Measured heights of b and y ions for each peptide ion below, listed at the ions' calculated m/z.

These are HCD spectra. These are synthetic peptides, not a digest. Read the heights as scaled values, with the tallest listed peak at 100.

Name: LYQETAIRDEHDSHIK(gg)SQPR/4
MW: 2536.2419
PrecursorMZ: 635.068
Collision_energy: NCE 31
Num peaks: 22
272.17 2 y2+
277.15 9 b2+
405.21 2 b3+
487.26 3 y4+
490.28 4 y7++
533.79 17 y8++
591.30 3 y9++
611.31 2 y14+++
634.99 6 y15+++
659.83 2 y10++
668.67 14 y16+++
706.34 3 b6+
711.69 31 y17+++
713.35 5 b17+++
724.36 4 y11++
729.40 8 y5+
754.37 100 y18+++
808.73 49 y19+++
842.48 7 y6+
916.46 2 y14++
1002.50 4 y16++
1067.03 2 y17++

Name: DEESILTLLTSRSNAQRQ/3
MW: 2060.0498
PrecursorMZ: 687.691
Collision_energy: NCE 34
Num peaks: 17
147.08 5 y1+
245.08 36 b2+
303.18 1 y2+
374.12 10 b3+
461.15 7 b4+
473.74 3 y8++
502.27 1 y4+
524.27 9 y9++
580.81 16 y10++
637.35 19 y11++
679.86 1 b12++
687.88 62 y12++
703.35 4 y6+
744.42 100 y13++
800.96 34 y14++
844.48 66 y15++
909.00 46 y16++

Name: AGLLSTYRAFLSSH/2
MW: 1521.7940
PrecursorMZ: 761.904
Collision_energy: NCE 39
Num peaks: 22
129.07 2 b2+
156.08 100 y1+
242.15 28 b3+
243.11 24 y2+
330.14 14 y3+
355.23 3 b4+
443.22 4 y4+
584.79 1 y10++
590.29 2 y5+
641.33 2 y11++
661.33 2 y6+
817.43 3 y7+
862.48 4 b8+
933.52 2 b9+
980.49 3 y8+
1080.58 5 b10+
1081.54 7 y9+
1168.57 18 y10+
1193.67 3 b11+
1280.70 3 b12+
1281.66 7 y11+
1367.73 2 b13+

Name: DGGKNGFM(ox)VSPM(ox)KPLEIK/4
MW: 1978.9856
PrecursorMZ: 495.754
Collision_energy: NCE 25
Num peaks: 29
147.11 15 y1+
173.06 9 b2+
230.08 3 b3+
260.20 20 y2+
300.19 2 y5++
338.66 6 b7++
353.54 5 y9+++
358.17 2 b4+
412.17 17 b8++
435.57 9 y11+++
437.76 2 y7++
461.71 2 b9++
472.22 3 b5+
484.59 5 y12+++
486.28 100 y8++
503.60 5 y13+++
505.22 4 b10++
529.80 59 y9++
579.33 56 y10++
584.31 19 y15+++
599.38 14 y5+
603.32 24 y16+++
622.33 16 y17+++
652.85 48 y11++
676.30 19 b7+
726.39 4 y12++
754.90 12 y13++
823.34 11 b8+
971.56 4 y8+

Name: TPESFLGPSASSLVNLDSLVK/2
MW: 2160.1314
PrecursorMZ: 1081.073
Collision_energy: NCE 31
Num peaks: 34
147.11 11 y1+
199.11 34 b2+
246.18 15 y2+
328.15 29 b3+
359.27 5 y3+
415.18 44 b4+
446.30 30 y4+
561.32 20 y5+
562.25 41 b5+
674.41 13 y6+
675.33 28 b6+
732.36 17 b7+
743.91 4 y15++
788.45 45 y7+
829.41 1 b8+
873.99 2 y17++
887.52 21 y8+
916.44 2 b9+
987.48 4 b10+
1000.60 9 y9+
1030.55 4 y20++
1074.51 2 b11+
1087.64 15 y10+
1161.54 2 b12+
1174.67 28 y11+
1245.70 12 y12+
1274.63 4 b13+
1332.74 7 y13+
1373.69 4 b14+
1429.79 67 y14+
1486.81 100 y15+
1599.90 27 y16+
1746.96 5 y17+
1834.00 4 y18+

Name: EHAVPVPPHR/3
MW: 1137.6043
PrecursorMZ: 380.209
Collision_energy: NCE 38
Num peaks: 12
156.59 1 y2++
175.12 48 y1+
205.12 8 y3++
253.65 10 y4++
267.11 46 b2+
312.18 13 y2+
338.15 100 b3+
409.23 86 y3+
437.21 48 b4+
506.28 60 y4+
534.27 7 b5+
605.35 1 y5+

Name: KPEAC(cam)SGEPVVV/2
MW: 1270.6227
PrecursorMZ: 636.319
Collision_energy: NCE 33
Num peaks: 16
118.09 3 y1+
217.15 37 y2+
226.15 5 b2+
355.20 3 b3+
413.28 7 y4+
426.23 3 b4+
430.18 9 b8++
478.71 38 b9++
528.24 7 b10++
586.27 6 b5+
673.30 9 b6+
730.32 10 b7+
859.36 100 b8+
956.41 4 b9+
1055.48 90 b10+
1154.55 6 b11+

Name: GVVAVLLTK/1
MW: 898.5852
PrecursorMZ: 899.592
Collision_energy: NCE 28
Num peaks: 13
147.11 3 y1+
248.16 9 y2+
256.17 17 b3+
327.20 68 b4+
361.24 34 y3+
426.27 85 b5+
474.33 55 y4+
539.36 100 b6+
573.40 20 y5+
644.43 20 y6+
652.44 44 b7+
743.50 9 y7+
753.49 22 b8+